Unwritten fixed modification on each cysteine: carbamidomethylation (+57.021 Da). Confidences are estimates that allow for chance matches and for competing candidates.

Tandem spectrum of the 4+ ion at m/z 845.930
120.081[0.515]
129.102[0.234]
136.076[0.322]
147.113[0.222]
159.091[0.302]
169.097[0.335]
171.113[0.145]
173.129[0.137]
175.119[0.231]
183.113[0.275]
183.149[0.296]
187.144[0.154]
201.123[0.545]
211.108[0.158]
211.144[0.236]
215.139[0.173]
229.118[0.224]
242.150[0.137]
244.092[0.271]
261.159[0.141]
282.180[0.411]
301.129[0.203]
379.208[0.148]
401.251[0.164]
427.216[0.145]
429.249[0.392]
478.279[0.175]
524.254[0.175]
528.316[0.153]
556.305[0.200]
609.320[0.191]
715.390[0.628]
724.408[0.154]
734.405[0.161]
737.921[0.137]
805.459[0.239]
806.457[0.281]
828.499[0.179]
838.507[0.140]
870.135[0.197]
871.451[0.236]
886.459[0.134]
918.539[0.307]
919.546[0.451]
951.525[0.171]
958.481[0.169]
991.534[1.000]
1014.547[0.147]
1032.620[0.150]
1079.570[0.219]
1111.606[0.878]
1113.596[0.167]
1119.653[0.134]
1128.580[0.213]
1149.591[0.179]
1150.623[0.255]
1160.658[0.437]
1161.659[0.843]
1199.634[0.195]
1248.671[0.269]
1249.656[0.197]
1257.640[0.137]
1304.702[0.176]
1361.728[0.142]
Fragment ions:
mz,ion
175.12,y1 +R
715.39,y6
1014.55,y8 +WL
1111.61,y9 +P
556.31,y9++
1248.67,y10 +H
1361.73,y11 +I
886.46,y14++ +HSW
991.53,y16++ +PI
1199.63,y20++
1304.70,y22++ +PL
870.14,y22+++
229.12,b2 +EV
211.11,b2-H2O
201.12,a2
427.22,PLTD internal
159.09,immonium W
Best candidate: EVENWNPLTDTVPIHSWIHPWLPLMQAR picked at isotope +1, 0.85
Modified residues: none | Chemical formula: C157H231N41O41S | Calculated monoisotopic mass: 3378.6972 Da | Protein match: Tuftelin-interacting protein 11 (TFIP11, Q9UBB9) | Neutral mass: 3379.691 Da (M+1 peak) | Stretches of unproven order: E1-V2, E3-N6, P7-L8, T9-V12, P13-I14, H15-W17, W21-L22, P23-A27

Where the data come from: Taxonomy: Homo sapiens. The peptides result from digestion with trypsin. The technique used to fragment the peptides was HCD.